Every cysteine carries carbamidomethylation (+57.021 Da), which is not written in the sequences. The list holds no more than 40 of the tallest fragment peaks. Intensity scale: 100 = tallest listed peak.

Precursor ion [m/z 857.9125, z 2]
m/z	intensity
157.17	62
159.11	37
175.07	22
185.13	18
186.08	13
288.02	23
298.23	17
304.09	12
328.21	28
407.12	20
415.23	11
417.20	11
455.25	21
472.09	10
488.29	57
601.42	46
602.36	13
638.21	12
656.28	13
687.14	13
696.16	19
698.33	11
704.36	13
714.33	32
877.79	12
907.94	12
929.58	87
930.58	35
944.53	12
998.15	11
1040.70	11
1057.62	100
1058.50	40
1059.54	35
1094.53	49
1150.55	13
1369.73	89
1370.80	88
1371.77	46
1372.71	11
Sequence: RMLEQKASGINMT(+79.97)R
Conf.: 70%
Competing matches: RMLEQKAS(+79.97)GINMTR (30%)
Too few site-determining ions to place the modification firmly.
Observed mass: 1713.810 Da
Marked peaks (best match): 1057.62 y9 | 929.58 y8 | 157.17 y1-H2O | 601.42 y4 | 1058.50 y9 13C | 930.58 y8 13C | 714.33 y5 | 288.02 b2 | 175.07 y1 | 602.36 y4 13C | 944.53 b8

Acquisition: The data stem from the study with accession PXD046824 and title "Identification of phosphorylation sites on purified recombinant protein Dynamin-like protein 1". The material is from Homo sapiens. Conditions of this sample: material: purified recombinant Drp1 protein; extract: in-gel trypsin digest. Tandem mass spectra were obtained on Orbitrap Fusion. The fragment scans are low resolution (about ±0.5 m/z).